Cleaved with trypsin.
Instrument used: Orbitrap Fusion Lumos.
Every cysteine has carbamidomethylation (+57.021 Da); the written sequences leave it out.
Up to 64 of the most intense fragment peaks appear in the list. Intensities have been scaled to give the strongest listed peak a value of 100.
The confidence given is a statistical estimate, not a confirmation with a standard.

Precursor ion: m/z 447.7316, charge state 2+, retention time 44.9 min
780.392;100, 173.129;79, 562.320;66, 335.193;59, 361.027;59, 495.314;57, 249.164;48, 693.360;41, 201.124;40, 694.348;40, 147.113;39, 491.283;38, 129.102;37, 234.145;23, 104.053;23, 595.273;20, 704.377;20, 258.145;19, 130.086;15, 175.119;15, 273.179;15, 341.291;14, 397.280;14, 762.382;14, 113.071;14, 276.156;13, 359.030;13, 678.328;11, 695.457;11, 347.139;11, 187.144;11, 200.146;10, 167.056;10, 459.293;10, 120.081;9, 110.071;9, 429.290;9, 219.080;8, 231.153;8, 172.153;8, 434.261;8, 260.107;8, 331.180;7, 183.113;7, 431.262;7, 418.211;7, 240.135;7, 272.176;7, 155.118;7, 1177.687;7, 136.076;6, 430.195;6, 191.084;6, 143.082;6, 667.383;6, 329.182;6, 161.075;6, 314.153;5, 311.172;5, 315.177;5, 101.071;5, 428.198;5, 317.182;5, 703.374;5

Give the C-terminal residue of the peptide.
That is lysine (K).

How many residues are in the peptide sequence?
Its length is 8 residues.

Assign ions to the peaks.
147.113 y1; 276.156 y2; 595.273 y5; 694.348 y6; 201.124 b2; 129.102 y1-H2O; 130.086 y1-NH3; 258.145 y2-H2O; 430.195 y4-H2O; 183.113 b2-H2O; 173.129 a2; 120.081 immonium F

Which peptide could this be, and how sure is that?
TVVFGDEK
Estimated probability: 99%
Likely co-fragmented peptide: ISMAGVTSK, 2+, precursor 447.24. Ions: 234.145 y2; 335.193 y3; 434.261 y4; 491.283 y5; 562.320 y6; 693.360 y7; 780.392 y8